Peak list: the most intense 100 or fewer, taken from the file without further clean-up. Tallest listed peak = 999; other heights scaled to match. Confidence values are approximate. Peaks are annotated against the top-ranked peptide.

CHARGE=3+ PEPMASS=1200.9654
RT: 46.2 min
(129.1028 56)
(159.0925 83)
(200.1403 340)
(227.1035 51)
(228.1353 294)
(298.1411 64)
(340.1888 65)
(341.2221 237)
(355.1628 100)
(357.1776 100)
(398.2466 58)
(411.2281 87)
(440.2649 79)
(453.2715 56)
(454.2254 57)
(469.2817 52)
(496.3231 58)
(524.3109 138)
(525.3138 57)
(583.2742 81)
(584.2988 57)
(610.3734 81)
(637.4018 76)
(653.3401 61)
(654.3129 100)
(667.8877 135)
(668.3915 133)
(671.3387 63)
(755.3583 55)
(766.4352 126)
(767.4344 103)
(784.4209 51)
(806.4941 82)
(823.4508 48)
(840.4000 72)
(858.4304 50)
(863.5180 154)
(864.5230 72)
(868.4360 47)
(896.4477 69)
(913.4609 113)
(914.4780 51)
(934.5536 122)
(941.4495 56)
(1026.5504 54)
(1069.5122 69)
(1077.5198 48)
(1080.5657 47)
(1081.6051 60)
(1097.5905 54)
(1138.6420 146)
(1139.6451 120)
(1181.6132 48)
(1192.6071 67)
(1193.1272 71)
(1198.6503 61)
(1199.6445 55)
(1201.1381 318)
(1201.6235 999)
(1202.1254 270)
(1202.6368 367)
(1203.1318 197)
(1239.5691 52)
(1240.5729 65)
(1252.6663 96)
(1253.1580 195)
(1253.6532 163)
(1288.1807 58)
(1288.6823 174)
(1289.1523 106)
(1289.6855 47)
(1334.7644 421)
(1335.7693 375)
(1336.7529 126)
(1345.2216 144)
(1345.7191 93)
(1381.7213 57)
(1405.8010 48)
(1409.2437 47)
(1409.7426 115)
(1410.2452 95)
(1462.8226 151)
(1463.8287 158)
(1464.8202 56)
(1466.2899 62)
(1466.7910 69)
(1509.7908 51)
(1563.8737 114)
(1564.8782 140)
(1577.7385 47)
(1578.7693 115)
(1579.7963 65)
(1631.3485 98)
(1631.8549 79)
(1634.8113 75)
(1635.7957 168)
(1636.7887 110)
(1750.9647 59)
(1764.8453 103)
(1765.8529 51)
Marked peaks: y1-H2O = 129.1028, immonium W = 159.0925, a2 = 200.1403, internal-PE = 227.1035, b2 = 228.1353, b3 = 341.2221, internal-PEQ = 355.1628, internal-EQV = 357.1776, b4 = 398.2466, y4 = 440.2649, b5 = 469.2817, internal-PEQVE = 583.2742, b6 = 584.2988, y6 = 610.3734, b7-H2O = 653.3401, b7-NH3 = 654.3129, y14++ = 667.8877, y14++ isotope = 668.3915, b7 = 671.3387, b8 = 784.4209, y8 = 806.4941, y9 = 863.5180, y9 isotope = 864.5230, b9-NH3 = 896.4477, b9 = 913.4609, y10 = 934.5536, b10 = 1026.5504, b11-NH3 = 1080.5657, y11 = 1081.6051, b11 = 1097.5905, y12 = 1138.6420, y12 isotope = 1139.6451, b12-NH3 = 1181.6132, y24-H2O++ = 1193.1272, b12 = 1198.6503, b12 isotope = 1199.6445, y25++ = 1252.6663, y25++ isotope = 1253.1580, y25++ 2nd isotope = 1253.6532, y26++ = 1288.1807, y26++ isotope = 1288.6823, y14 = 1334.7644, y14 isotope = 1335.7693, y15 = 1405.8010, y28++ = 1409.2437, y28++ isotope = 1409.7426, y28++ 2nd isotope = 1410.2452, y16 = 1462.8226, y16 isotope = 1463.8287, y16 2nd isotope = 1464.8202, y17 = 1563.8737, y17 isotope = 1564.8782, b16-NH3 = 1634.8113
Best hit: NLLGADSLELATPEQVEAWTGAPVGFAGPVGLHGVK
Conf.: confident, 99%
Modifications: none
Formula: C163H254N42O50
Theoretical neutral mass: 3599.8624 Da
Precursor error: +3.3 ppm
Explained intensity: 53%
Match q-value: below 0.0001
Source protein: Proline--tRNA ligase (proS, Q72CD8)
Location: 306-341
Measured neutral mass: 3599.874 Da
Likely co-fragmented peptide: APELLLEGPLQYDAAIDMDVAR, 2+, precursor 1200.62. Ions: b3 = 298.1411, b4 = 411.2281, b5 = 524.3109, b7 = 766.4352, y11 = 1239.5691

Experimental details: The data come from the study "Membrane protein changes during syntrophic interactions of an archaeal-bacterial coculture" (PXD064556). The study's record names Nitratidesulfovibrio vulgaris str. Hildenborough and Methanococcus maripaludis S2. The sample: material: whole cells; medium: CCMA medium, anaerobic, 37 °C; time: stationary phase. The proteins were cleaved with trypsin. Setup: Orbitrap Exploris 480, HCD.